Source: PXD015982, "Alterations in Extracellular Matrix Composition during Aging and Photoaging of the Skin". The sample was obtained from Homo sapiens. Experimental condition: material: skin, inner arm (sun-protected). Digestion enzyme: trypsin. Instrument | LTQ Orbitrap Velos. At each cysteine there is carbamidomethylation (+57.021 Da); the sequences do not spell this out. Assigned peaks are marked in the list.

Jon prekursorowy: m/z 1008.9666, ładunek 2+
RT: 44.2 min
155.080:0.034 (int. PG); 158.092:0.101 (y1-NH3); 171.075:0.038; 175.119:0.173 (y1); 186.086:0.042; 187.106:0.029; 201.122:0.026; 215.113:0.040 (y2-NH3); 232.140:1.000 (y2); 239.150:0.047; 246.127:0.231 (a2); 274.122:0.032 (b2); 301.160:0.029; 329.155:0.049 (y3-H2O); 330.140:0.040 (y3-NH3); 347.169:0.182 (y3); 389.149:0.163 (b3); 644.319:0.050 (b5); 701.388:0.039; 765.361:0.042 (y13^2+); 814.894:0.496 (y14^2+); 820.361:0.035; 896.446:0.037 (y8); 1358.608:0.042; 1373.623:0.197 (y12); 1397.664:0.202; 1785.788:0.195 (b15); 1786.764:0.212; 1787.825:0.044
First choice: CIDVRPGYCYTALTN(deam)GR [confident, 99%]
Molecular formula: C85H133N25O28S2 | Bond coverage: 8 of 16 | Protein: Fibrillin-1 (FBN1, P35555) | Residues: 328-344 | Species: Homo sapiens | Measured neutral mass: 2015.919 Da | Stretches of unproven order: C1-I2, P6-C9, Y10-T14